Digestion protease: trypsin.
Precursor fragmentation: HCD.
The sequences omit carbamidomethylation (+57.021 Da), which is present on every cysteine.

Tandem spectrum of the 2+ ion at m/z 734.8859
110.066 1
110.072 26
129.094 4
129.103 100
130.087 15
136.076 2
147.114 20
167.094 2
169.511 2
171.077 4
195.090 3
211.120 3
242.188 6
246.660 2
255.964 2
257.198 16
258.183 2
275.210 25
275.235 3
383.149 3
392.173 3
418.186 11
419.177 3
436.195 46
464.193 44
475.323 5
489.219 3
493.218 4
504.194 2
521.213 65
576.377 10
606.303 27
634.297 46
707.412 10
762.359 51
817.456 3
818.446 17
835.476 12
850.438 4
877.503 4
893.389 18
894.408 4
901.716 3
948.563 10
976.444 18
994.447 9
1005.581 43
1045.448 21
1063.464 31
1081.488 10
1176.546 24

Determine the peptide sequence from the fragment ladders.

The precursor ion (m/z 734.8859, charge 2+) has a neutral mass of 1467.757 Da.

We read the y series from the C-terminus, starting from water plus a proton (19.018):
y1 147.114: +128.096 = K
y2 275.210: +128.096 = K
y4 475.323: +200.113 = a mass that would fit L/I + S, or T + V
y5 576.377: +101.054 = T
y6 707.412: +131.035 = M
y7 835.476: +128.064 = Q
y8 948.563: +113.087 = L/I
y9 1005.581: +57.018 = G
Gap from the last y ion to MH+: 463.18 = a gap that this step does not resolve

b series from the N-terminal end, starting value H+ (1.007):
b ion 464.193: +463.186 = a gap that this step does not resolve
b ion 521.213: +57.020 = G
b ion 634.297: +113.084 = L/I
b ion 762.359: +128.062 = Q
b ion 994.447: +232.088 = a mass that would fit M + T
b ion 1081.488: +87.041 = S
Beyond the last b ion, up to the whole peptide (MH+, less water): 369.27 = a gap that this step does not resolve

Joining the ladders at b 1081.488 and y 275.210: 113.07 = L/I

Combined: [463.186]GLQMTSLKK. These steps give only the mass of each gap. I and L are not distinguished.

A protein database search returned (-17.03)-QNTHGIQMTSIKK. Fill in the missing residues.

463.186 Da is (-17.03)-QNTH, whose residues add up to 463.182.
The whole peptide comes to 1467.750 Da, against 1467.757 measured.

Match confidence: high, 99%
Ions assigned: 110.072 is Imm-H, 129.103 is y1-H2O, 130.087 is y1-NH3, 147.114 is y1, 167.094 is internal HG-CO, 195.090 is internal HG, 242.188 is internal IK, 257.198 is y2-H2O, 258.183 is y2-NH3, 275.210 is y2, 436.195 is a4, 464.193 is b4, 475.323 is y4, 489.219 is b9-NH3 2+, 493.218 is a5, 521.213 is b5, 576.377 is y5, 606.303 is a6, 634.297 is b6, 707.412 is y6, 762.359 is b7, 818.446 is y7-NH3, 835.476 is y7, 948.563 is y8, 976.444 is b9-H2O, 994.447 is b9, 1005.581 is y9, 1063.464 is b10-H2O, 1081.488 is b10, 1176.546 is b11-H2O